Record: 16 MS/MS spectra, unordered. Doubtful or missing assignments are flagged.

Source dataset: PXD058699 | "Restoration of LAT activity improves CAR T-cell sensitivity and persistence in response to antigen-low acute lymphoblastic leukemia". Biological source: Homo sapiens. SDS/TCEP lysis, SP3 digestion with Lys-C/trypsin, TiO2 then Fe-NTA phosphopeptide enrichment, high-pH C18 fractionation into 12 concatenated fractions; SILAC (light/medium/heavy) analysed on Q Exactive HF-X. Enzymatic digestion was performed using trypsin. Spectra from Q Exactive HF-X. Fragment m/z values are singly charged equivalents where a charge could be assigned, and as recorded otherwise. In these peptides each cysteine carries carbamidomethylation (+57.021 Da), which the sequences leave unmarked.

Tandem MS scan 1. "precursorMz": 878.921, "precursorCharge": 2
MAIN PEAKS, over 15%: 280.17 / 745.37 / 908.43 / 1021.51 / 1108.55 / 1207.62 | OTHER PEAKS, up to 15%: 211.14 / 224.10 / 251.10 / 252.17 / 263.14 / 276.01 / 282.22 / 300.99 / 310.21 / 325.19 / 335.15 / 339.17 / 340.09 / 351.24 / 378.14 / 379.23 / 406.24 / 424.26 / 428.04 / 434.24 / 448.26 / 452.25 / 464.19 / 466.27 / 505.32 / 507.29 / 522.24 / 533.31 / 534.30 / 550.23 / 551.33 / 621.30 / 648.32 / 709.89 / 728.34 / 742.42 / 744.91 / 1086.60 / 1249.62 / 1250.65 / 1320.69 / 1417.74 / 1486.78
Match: ATS[Phospho]PLVSLYPALECR
Assignment confidence: highly likely, 85%
Other candidates: AT[Phospho]SPLVSLYPALECR (less likely, 10%)
These differ only in where the modification sits.
Peak annotations, taking the likeliest candidate: 335.15 y2 | 464.19 y3 | 648.32 y5 | 745.37 y6 | 908.43 y7 | 1021.51 y8 | 1108.55 y9 | 1207.62 y10 | 1320.69 y11 | 340.09 b3 | 550.23 b5 | 728.34 y6-17 | 1486.78 y13-98 | 339.17 b4-98 | 452.25 b5-98 | 522.24 a5 | 211.14 PL internal | 310.21 PLV internal | 378.14 S[Phospho]PL internal

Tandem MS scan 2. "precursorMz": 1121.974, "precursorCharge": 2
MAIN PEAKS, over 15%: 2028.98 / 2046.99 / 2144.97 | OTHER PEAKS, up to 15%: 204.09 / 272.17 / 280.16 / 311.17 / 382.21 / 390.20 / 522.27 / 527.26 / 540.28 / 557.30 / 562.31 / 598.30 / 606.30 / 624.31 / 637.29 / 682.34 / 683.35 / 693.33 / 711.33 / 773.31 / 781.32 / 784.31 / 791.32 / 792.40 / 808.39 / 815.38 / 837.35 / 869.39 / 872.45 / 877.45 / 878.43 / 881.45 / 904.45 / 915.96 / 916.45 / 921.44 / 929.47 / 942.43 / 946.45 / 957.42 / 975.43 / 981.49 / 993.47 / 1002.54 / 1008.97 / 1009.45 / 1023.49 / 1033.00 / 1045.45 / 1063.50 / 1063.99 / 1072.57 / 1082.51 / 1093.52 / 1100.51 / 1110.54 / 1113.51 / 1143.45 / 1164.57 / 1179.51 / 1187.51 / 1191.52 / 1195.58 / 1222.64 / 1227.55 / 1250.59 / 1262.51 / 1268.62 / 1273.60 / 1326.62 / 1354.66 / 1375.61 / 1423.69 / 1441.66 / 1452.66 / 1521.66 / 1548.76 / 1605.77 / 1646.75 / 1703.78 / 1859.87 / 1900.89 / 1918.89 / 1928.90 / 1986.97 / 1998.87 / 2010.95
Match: SES[Phospho]PFRETEPLVS[Phospho]PHQDK
Assignment confidence: more likely than not, 65%
Other candidates: S[Phospho]ESPFRETEPLVS[Phospho]PHQDK (less likely, 30%)
These differ only in where the modification sits.
Peak annotations, taking the likeliest candidate: 390.20 y3 | 527.26 y4 | 624.31 y5 | 791.32 y6 | 1100.51 y9 | 808.39 y13^2+ | 1859.87 y15 | 784.31 b6 | 1143.45 b9 | 1452.66 b12 | 606.30 y5-18 | 693.33 y6-98 | 773.31 y6-18 | 792.40 y7-98 | 1002.54 y9-98 | 1082.51 y9-18 | 1441.66 y12-18 | 881.45 y15-98^2+ | 921.44 y15-18^2+ | 1928.90 y16-98 | 815.38 b7-98 | 1045.45 b9-98 | 1354.66 b12-98 | 1521.66 b13-98 | 942.43 b16-98^2+ | 1998.87 b17-98 | 711.33 PLVS[Phospho]PH internal

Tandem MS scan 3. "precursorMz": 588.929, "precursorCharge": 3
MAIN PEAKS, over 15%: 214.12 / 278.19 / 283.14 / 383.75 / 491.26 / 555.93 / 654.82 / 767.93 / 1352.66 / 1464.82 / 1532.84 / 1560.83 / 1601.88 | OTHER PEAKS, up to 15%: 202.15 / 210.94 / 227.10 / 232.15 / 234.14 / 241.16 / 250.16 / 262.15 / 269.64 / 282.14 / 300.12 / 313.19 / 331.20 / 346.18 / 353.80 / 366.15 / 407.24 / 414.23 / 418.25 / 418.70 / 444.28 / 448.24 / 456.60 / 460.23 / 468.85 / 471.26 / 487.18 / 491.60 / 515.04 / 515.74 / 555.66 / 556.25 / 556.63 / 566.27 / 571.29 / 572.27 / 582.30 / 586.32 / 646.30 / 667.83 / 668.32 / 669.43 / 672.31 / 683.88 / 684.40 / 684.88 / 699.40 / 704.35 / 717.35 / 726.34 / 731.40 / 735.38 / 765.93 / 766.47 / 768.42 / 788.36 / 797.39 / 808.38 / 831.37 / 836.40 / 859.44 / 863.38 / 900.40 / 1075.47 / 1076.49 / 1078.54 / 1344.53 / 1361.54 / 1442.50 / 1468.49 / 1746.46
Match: GGHNTVNQCLTAT[Phospho]PSK
Assignment confidence: more likely than not, 75%
Other candidates: GGHNTVNQCLT[Phospho]ATPSK (less likely, 10%)
These differ only in where the modification sits.
Peak annotations, taking the likeliest candidate: 234.14 y2 | 331.20 y3 | 797.39 y7 | 366.15 b4 | 566.27 b6 | 808.38 b8 | 313.19 y3-18 | 414.23 y4-98 | 586.32 y6-98 | 699.40 y7-98 | 859.44 y8-98 | 717.35 b14-98^2+

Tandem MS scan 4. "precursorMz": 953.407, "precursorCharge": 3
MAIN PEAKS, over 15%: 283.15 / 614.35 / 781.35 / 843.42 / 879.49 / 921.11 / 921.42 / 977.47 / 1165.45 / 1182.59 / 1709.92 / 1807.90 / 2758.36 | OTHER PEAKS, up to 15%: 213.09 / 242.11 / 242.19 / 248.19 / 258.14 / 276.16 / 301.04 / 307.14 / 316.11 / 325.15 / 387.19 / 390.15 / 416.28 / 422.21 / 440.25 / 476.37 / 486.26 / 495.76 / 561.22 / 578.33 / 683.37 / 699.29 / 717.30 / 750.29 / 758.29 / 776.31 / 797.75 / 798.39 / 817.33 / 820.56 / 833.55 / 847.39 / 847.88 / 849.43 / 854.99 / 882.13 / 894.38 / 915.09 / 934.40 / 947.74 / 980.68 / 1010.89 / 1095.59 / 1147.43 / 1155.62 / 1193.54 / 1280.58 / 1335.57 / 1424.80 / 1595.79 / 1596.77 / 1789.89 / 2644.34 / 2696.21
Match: DAETGSSQCQTPGSTASSEPVS[Phospho]PLQEK
Assignment confidence: highly likely, 90%
Peak annotations: 276.16 y2 | 614.35 y5 | 781.35 y6 | 977.47 y8 | 1193.54 y10 | 1280.58 y11 | 847.39 y16^2+ | 316.11 b3 | 561.22 b6 | 776.31 b8 | 1165.45 b11 | 258.14 y2-18 | 387.19 y3-17 | 683.37 y6-98 | 879.49 y8-98 | 440.25 y8-98^2+ | 1182.59 y11-98 | 1595.79 y16-98 | 798.39 y16-98^2+ | 758.29 b8-18 | 1147.43 b11-18 | 947.74 parent-17^3+ | 242.11 PGS internal | 390.15 CQT internal

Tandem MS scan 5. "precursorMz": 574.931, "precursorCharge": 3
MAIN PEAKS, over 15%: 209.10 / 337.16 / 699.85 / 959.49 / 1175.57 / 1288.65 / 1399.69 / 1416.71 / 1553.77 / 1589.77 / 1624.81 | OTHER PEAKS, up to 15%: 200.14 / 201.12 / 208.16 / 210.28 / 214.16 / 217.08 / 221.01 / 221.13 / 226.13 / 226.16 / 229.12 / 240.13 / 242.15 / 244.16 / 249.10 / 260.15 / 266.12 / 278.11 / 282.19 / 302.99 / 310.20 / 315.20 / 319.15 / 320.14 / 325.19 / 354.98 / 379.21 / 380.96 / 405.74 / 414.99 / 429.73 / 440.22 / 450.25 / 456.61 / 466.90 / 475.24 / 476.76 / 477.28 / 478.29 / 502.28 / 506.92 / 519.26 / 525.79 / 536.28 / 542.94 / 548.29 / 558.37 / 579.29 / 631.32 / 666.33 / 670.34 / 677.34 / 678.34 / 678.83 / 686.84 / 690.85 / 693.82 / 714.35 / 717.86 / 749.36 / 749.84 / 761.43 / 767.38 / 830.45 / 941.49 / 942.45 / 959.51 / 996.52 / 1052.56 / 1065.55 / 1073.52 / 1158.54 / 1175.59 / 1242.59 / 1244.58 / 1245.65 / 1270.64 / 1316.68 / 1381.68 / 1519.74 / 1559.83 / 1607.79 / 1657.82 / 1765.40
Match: AHQITDES[Phospho]LESTRR
Assignment confidence: highly likely, 95%
Other candidates: AHQIT[Phospho]DESLESTRR (less likely, 5%)
These differ only in where the modification sits.
Peak annotations, taking the likeliest candidate: 260.15 y4^2+ | 761.43 y6 | 693.82 y11^2+ | 209.10 b2 | 337.16 b3 | 450.25 b4 | 666.33 b6 | 502.28 y4-17 | 631.32 y5-17 | 830.45 y7-98 | 959.49 y8-98 | 1175.57 y10-98 | 1288.65 y11-98 | 1416.71 y12-98 | 1553.77 y13-98 | 319.15 b3-18 | 320.14 b3-17 | 214.16 QI-28 internal | 217.08 TD internal | 242.15 QI internal | 266.12 HQ internal

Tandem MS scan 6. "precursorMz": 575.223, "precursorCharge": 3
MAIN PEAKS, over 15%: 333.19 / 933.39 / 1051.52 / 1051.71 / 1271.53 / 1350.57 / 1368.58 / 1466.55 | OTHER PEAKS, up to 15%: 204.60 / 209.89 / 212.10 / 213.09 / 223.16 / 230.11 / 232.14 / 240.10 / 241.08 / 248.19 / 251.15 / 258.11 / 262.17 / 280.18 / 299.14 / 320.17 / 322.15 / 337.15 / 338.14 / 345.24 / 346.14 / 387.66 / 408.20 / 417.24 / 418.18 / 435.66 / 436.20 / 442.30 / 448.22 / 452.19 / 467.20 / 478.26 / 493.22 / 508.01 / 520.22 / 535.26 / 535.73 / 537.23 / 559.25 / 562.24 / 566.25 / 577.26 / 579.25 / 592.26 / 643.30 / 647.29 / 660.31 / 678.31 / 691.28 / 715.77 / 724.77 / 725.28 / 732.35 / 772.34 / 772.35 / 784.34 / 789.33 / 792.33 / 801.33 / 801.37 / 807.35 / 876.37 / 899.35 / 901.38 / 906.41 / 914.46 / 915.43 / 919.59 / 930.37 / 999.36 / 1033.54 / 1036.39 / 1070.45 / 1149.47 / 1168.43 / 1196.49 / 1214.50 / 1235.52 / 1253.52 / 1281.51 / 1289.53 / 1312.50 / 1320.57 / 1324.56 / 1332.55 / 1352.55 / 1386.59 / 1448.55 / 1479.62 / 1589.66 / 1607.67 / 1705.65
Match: QEPGGSHGS[Phospho]ETEDTGR
Assignment confidence: almost certain, 99%
Peak annotations: 232.14 y2 | 333.19 y3 | 448.22 y4 | 577.26 y5 | 678.31 y6 | 807.35 y7 | 1168.43 y10 | 1312.50 y12 | 1466.55 y14 | 258.11 b2 | 559.25 y5-18 | 789.33 y7-18 | 876.37 y8-98 | 933.39 y9-98 | 467.20 y9-98^2+ | 1070.45 y10-98 | 535.73 y10-98^2+ | 579.25 y11-98^2+ | 1214.50 y12-98 | 1271.53 y13-98 | 1368.58 y14-98 | 1448.55 y14-18 | 724.77 y14-18^2+ | 240.10 b2-18 | 241.08 b2-17 | 337.15 b3-18 | 338.14 b7-18^2+ | 230.11 a2 | 212.10 PGG internal | 299.14 PGGS internal | 436.20 PGGSH internal | 493.22 PGGSHG internal

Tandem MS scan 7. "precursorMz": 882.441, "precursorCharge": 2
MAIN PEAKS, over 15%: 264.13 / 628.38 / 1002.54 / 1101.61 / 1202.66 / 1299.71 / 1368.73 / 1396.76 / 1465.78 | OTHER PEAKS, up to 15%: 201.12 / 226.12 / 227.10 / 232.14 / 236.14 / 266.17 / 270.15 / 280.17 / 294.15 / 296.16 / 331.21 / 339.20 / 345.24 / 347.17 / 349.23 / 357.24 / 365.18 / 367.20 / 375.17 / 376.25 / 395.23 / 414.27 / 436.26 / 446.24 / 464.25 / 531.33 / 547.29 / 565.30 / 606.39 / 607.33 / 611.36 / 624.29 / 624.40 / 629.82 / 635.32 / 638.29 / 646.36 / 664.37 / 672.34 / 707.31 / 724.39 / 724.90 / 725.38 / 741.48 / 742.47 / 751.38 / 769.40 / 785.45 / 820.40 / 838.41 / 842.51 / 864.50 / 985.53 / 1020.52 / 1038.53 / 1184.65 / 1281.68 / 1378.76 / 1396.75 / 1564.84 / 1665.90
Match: TVS[Phospho]PPTVCTIPTVVGR
Assignment confidence: almost certain, 98%
Peak annotations: 232.14 y2 | 331.21 y3 | 628.38 y6 | 842.51 y8 | 1002.54 y9 | 1101.61 y10 | 1202.66 y11 | 1299.71 y12 | 1396.76 y13 | 201.12 b2 | 611.36 y6-17 | 1184.65 y11-18 | 1378.76 y13-18 | 1465.78 y14-98 | 1564.84 y15-98 | 270.15 b3-98 | 367.20 b4-98 | 464.25 b5-98 | 565.30 b6-98 | 664.37 b7-98 | 1038.53 b10-98 | 296.16 PPT internal | 375.17 CTI internal | 395.23 PPTV internal | 672.34 PTVCTI internal

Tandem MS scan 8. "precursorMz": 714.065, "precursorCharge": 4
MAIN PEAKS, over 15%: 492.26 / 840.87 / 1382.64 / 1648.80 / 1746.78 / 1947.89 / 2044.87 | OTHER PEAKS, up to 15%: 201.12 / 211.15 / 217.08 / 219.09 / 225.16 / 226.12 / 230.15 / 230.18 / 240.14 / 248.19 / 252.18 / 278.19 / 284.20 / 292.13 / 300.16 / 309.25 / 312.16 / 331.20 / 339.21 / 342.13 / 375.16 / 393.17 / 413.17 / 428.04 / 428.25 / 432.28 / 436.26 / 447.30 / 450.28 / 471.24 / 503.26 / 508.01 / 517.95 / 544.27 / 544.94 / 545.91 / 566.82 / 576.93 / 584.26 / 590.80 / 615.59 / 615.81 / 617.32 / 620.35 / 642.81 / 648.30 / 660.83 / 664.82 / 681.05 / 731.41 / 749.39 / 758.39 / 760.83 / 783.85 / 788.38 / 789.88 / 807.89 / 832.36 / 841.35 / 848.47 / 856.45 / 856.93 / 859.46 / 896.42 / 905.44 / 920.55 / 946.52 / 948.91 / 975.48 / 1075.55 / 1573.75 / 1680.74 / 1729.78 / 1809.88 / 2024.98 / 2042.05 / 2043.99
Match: SGFTKPIQSENS[Phospho]DSDSNMVEKPYGR
Assignment confidence: highly likely, 95%
Peak annotations: 492.26 y4 | 620.35 y5 | 749.39 y6 | 848.47 y7 | 590.80 y10^2+ | 648.30 y11^2+ | 1382.64 y12 | 292.13 b3 | 393.17 b4 | 731.41 b7 | 859.46 b8 | 1075.55 b10 | 783.85 y14-98^2+ | 1680.74 y15-98 | 840.87 y15-98^2+ | 948.91 y17-98^2+ | 375.16 b4-18 | 503.26 b5-18

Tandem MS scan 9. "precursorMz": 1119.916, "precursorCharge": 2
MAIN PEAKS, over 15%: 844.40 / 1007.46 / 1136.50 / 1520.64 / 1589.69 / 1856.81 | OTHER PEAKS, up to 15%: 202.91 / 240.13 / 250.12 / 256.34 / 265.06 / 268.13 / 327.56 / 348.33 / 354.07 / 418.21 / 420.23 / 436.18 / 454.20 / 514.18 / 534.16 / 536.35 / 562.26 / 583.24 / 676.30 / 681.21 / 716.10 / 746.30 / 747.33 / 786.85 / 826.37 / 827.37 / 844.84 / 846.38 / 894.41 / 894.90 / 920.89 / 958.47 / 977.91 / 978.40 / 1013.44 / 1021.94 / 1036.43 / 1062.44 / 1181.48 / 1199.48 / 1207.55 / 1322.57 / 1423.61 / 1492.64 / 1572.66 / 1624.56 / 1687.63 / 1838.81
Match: DAS[Phospho]PTPS[Phospho]TDAEYPANGSGADR
Assignment confidence: highly likely, 95%
Peak annotations: 418.21 y4 | 562.26 y6 | 676.30 y7 | 747.33 y8 | 844.40 y9 | 1007.46 y10 | 1136.50 y11 | 1207.55 y12 | 1322.57 y13 | 1423.61 y14 | 1687.63 y16 | 354.07 b3 | 826.37 y9-18 | 827.37 y9-17 | 1492.64 y15-98 | 1589.69 y16-98 | 894.41 y18-98^2+ | 977.91 y19-98^2+ | 454.20 b5-98 | 534.16 b5-18 | 681.21 PS[Phospho]TDAE internal

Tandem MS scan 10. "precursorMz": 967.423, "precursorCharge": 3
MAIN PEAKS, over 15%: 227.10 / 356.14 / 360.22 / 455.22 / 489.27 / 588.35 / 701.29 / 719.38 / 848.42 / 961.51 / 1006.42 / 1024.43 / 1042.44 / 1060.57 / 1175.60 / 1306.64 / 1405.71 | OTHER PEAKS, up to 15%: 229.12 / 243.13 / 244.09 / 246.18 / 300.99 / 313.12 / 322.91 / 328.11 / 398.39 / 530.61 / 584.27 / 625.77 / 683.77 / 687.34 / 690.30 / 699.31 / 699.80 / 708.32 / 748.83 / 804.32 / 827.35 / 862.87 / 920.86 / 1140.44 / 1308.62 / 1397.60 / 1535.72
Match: ESEKQQDS[Phospho]QPEEVMDVLEMVENVK
Assignment confidence: about even, 60%
Other candidates: ES[Phospho]EKQQDSQPEEVMDVLEMVENVK (about even, 40%)
These differ only in where the modification sits.
Peak annotations, taking the likeliest candidate: 246.18 y2 | 360.22 y3 | 489.27 y4 | 588.35 y5 | 719.38 y6 | 848.42 y7 | 961.51 y8 | 1060.57 y9 | 1175.60 y10 | 1306.64 y11 | 1405.71 y12 | 683.77 b11^2+ | 920.86 b15^2+ | 328.11 b3-18 | 584.27 b5-18 | 827.35 b7-18 | 1042.44 b9-98 | 1397.60 b12-98 | 699.31 b12-98^2+ | 748.83 b13-98^2+ | 227.10 PE internal | 229.12 EV internal | 243.13 LE internal | 244.09 QD internal | 356.14 PEE internal | 455.22 PEEV internal | 701.29 PEEVMD internal

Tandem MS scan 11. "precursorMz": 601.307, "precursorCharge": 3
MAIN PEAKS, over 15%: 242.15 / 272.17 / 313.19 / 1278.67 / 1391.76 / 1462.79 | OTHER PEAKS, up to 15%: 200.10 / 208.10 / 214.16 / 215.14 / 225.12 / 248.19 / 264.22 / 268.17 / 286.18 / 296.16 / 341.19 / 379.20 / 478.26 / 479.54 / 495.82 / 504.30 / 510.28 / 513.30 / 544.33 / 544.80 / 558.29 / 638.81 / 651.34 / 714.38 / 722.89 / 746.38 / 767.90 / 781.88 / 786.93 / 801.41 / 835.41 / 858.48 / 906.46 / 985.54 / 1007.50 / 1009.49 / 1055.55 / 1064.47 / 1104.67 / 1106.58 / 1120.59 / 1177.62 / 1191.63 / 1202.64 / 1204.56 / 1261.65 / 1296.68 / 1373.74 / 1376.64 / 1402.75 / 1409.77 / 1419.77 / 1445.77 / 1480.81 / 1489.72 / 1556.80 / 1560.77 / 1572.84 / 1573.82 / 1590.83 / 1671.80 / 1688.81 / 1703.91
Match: LQAITASSANLRHS[Phospho]PR
Assignment confidence: almost certain, 98%
Peak annotations: 272.17 y2 | 1204.56 y10 | 1376.64 y12 | 1489.72 y13 | 1560.77 y14 | 242.15 b2 | 313.19 b3 | 341.19 y3-98 | 1106.58 y10-98 | 1177.62 y11-98 | 1278.67 y12-98 | 1391.76 y13-98 | 1462.79 y14-98 | 1590.83 y15-98 | 1671.80 y15-17 | 225.12 b2-17 | 296.16 b3-17 | 214.16 a2 | 200.10 QA internal | 215.14 IT internal | 268.17 AIT-18 internal | 286.18 AIT internal

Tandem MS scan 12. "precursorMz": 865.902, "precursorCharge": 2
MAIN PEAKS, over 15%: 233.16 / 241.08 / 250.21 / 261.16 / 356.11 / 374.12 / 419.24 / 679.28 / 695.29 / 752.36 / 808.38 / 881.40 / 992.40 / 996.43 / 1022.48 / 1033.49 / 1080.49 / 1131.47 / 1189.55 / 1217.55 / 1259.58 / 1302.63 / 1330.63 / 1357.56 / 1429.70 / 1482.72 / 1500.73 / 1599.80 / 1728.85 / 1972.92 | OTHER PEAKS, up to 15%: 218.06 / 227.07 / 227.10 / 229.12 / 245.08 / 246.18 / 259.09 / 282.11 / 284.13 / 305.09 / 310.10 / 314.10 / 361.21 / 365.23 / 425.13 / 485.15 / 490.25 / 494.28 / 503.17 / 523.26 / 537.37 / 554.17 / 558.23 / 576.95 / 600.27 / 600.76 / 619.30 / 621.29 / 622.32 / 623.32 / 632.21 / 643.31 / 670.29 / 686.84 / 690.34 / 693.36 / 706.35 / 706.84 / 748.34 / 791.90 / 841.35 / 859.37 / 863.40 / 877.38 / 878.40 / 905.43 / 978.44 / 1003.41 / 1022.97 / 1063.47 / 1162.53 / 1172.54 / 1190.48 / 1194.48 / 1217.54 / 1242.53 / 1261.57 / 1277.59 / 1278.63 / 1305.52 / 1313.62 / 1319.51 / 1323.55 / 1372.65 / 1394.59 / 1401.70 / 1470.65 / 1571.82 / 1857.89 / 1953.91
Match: FILPEGASQGMT[Phospho]PFR
Assignment confidence: highly likely, 90%
Other candidates: FILPEGAS[Phospho]QGMTPFR (less likely, 10%)
These differ only in where the modification sits.
Peak annotations, taking the likeliest candidate: 419.24 y3 | 1003.41 y8 | 1131.47 y10 | 1357.56 y12 | 679.28 y12^2+ | 1470.65 y13 | 261.16 b2 | 690.34 y6-98 | 905.43 y8-98 | 1033.49 y10-98 | 1162.53 y11-98 | 1259.58 y12-98 | 670.29 y12-18^2+ | 686.84 y13-98^2+ | 233.16 a2 | 284.13 PEG internal

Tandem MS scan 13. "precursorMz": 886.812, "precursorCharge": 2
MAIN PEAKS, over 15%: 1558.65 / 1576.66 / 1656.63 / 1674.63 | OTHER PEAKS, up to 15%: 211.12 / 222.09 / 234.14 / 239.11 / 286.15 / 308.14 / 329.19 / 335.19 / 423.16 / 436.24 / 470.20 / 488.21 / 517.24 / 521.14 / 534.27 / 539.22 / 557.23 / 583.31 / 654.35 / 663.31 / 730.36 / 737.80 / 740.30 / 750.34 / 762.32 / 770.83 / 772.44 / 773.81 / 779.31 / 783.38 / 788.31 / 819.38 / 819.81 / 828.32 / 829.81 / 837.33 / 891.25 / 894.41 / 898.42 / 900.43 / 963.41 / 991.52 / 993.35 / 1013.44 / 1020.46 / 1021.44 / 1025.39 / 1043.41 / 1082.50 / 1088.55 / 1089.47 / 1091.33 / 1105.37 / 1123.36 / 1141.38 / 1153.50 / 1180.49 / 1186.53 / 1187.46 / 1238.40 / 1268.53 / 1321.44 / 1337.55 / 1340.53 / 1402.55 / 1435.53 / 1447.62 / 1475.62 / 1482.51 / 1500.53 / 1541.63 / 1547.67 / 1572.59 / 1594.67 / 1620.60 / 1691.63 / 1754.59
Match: ERSDS[Phospho]GGSS[Phospho]SEPFDR
Assignment confidence: about even, 45%
Other candidates: ERSDS[Phospho]GGS[Phospho]SSEPFDR (less likely, 35%)
These differ only in where the modification sits.
Peak annotations, taking the likeliest candidate: 534.27 y4 | 663.31 y5 | 750.34 y6 | 286.15 b2 | 488.21 b4 | 517.24 y4-17 | 963.41 y9-98 | 470.20 b4-18 | 557.23 b5-98 | 1141.38 b11-98 | 1500.53 b14-98

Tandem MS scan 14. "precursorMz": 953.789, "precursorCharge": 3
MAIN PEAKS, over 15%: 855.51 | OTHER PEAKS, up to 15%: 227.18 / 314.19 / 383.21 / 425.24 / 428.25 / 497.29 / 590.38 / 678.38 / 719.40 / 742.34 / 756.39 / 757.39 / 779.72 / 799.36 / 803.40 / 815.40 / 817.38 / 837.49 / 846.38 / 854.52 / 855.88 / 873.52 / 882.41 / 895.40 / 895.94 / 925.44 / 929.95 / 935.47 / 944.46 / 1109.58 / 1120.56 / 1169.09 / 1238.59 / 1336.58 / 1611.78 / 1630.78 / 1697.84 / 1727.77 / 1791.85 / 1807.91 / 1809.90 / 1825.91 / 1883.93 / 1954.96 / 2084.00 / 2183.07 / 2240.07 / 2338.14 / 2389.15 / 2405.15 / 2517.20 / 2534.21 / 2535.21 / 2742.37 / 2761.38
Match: LLES[Phospho]PGVEAGEGEAEKEEAGAQGRPLR
Assignment confidence: highly likely, 90%
Peak annotations: 756.39 y14^2+ | 1697.84 y16 | 1883.93 y18 | 1954.96 y19 | 2084.00 y20 | 2183.07 y21 | 2240.07 y22 | 1120.56 y22^2+ | 1169.09 y23^2+ | 227.18 b2 | 1809.90 y17-17 | 2535.21 y25-98 | 425.24 b4-98 | 678.38 b7-98 | 935.47 b10-98

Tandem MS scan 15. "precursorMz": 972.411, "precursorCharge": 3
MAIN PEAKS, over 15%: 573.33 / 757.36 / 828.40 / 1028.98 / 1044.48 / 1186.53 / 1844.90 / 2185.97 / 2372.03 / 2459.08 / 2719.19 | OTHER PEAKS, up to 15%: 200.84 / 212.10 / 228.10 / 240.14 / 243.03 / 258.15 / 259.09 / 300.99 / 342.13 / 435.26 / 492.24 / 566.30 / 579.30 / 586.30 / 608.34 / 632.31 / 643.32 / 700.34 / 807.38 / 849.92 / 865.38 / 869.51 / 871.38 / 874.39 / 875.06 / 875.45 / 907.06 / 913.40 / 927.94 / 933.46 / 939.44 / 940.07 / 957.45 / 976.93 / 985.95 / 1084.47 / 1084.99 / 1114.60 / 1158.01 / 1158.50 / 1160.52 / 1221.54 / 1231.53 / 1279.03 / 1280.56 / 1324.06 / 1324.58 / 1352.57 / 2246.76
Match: LGSTSGEESDLEREVS[Phospho]DSEAGGGPQGER
Assignment confidence: almost certain, 98%
Peak annotations: 586.30 y5 | 643.32 y6 | 700.34 y7 | 757.36 y8 | 828.40 y9 | 957.45 y10 | 1044.48 y11 | 976.93 y18^2+ | 1279.03 y24^2+ | 258.15 b3 | 939.44 y10-18 | 927.94 y18-98^2+ | 1028.98 y20-98^2+ | 2185.97 y21-98 | 1158.01 y22-98^2+ | 2372.03 y23-98 | 1186.53 y23-98^2+ | 2459.08 y24-98 | 1280.56 y25-98^2+ | 1324.06 y26-98^2+ | 1352.57 y27-98^2+ | 240.14 b3-18 | 212.10 GGP internal | 259.09 EE internal

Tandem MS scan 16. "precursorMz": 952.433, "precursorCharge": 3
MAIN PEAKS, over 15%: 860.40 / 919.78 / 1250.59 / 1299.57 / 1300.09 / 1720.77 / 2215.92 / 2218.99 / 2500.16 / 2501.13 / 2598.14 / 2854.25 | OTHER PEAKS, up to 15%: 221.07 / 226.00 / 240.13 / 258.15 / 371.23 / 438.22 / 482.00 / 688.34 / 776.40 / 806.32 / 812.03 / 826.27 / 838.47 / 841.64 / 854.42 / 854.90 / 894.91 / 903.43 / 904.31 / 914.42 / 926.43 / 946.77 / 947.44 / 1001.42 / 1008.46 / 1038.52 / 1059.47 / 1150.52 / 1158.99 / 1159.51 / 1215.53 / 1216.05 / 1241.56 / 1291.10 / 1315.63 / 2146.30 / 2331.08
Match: KEPAITSQNS[Phospho]PEAREESTSSGNVSNR
Assignment confidence: highly likely, 85%
Peak annotations: 860.40 y16^2+ | 2215.92 y20 | 1158.99 y21^2+ | 1215.53 y22^2+ | 2598.14 y24 | 1299.57 y24^2+ | 258.15 b2 | 903.43 y9-18 | 894.91 y17-98^2+ | 1059.47 y20-98^2+ | 2218.99 y21-98 | 2500.16 y24-98 | 1250.59 y24-98^2+ | 240.13 b2-18 | 1038.52 b10-98 | 946.77 parent-17^3+